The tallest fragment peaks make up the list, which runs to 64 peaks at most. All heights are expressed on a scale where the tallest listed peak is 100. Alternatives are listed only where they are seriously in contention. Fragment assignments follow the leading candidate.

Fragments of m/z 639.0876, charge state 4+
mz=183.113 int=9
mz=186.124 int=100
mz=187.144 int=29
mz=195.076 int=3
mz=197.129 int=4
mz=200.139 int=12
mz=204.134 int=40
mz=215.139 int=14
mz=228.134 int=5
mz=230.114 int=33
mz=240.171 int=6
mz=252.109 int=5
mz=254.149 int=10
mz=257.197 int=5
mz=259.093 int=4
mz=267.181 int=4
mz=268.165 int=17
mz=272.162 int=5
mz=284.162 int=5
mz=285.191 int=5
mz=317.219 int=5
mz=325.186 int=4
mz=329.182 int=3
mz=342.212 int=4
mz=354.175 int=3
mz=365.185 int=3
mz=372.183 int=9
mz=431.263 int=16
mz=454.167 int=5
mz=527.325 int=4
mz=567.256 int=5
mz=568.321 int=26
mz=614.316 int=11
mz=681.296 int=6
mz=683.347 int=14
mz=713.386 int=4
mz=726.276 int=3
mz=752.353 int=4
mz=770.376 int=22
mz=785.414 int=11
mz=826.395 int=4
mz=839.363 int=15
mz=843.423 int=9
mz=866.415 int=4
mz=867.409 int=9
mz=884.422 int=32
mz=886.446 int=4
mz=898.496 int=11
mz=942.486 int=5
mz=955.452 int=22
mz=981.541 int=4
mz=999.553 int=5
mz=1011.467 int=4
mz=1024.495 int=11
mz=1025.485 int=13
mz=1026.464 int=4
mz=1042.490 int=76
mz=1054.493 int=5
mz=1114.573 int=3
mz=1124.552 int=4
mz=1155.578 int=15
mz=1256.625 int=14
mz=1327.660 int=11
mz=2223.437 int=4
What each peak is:
mz,ion
204.134,y2
317.219,y3
431.263,y4
568.321,y5
683.347,y6
770.376,y7
884.422,y8
955.452,y9
1042.490,y10
1155.578,y11
1256.625,y12
1327.660,y13
186.124,b1
285.191,b2
342.212,b3
527.325,b5
785.414,b7
898.496,b8
999.553,b9
866.415,y8-H2O
267.181,b2-H2O
268.165,b2-NH3
325.186,b3-NH3
981.541,b9-H2O
257.197,a2
187.144,internal IT-CO
197.129,internal IT-H2O
200.139,internal QV-CO
215.139,internal IT
228.134,internal QV
230.114,internal TQ
252.109,internal HN
254.149,internal VAT-H2O
259.093,internal EE
272.162,internal VAT
329.182,internal TQV
454.167,internal NSDH
Ranked matches:
1) [Carbamidomethyl]-KVGGKEEITQVATISANSDHNIGK - 85%
2) K[Carbamidomethyl]VGGKEEITQVATISANSDHNIGK - 5%
Positional isomers that this scan does not fully resolve.
Elemental formula: C107H181N33O39; Mass error: +0.7 ppm; Intensity explained: 78%; Backbone bonds with an ion: 19 of 23; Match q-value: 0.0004; From protein: Chaperonin GroEL (groEL, P42383); Location: 136-159; Protein's organism: Helicobacter pylori; Neutral mass: 2552.321 Da; Stretches of unproven order: G4-K5, Q10-V11, G23-K24

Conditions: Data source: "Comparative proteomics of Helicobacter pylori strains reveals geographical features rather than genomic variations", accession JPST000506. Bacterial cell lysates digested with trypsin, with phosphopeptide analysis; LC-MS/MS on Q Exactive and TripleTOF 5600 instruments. Experimental condition: organism: Helicobacter pylori. Proteins were digested with trypsin.